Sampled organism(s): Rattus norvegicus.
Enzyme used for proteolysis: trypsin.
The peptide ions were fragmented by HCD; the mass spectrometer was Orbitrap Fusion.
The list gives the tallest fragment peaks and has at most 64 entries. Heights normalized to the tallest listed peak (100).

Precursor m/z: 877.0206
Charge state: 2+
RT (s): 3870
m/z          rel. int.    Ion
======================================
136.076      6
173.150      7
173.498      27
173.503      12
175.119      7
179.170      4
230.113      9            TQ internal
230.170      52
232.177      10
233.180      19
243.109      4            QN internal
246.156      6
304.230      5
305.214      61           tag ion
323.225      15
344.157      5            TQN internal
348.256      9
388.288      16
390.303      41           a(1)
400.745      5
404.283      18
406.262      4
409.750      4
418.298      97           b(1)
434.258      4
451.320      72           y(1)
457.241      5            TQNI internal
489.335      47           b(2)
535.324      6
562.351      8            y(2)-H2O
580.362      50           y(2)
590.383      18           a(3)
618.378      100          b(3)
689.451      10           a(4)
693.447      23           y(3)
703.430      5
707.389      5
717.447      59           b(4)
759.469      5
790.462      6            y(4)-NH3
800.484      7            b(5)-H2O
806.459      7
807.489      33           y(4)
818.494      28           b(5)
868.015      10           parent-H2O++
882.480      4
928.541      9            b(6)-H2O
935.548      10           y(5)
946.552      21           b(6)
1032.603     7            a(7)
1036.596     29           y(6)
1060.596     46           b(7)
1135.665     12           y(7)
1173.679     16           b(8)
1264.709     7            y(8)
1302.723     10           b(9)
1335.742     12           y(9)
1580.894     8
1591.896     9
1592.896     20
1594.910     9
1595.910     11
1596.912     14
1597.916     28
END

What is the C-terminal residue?
That is lysine (K).

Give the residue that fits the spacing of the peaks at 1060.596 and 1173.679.
The interval measures 113.083 and matches leucine or isoleucine (L/I), residue mass 113.084.

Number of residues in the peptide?
10 residues long.

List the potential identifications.
(+304.21)-LAEVTQNIEK(+304.21) (prob. 0.99)

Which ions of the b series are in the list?
b1, b2, b3, b4, b5, b6, b7, b8 and b9.

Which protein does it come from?
Formin-binding protein 1 (Fnbp1, Q8R511), residues 457 to 466.

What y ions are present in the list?
y1, y2, y3, y4, y5, y6, y7, y8 and y9.

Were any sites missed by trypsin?
No.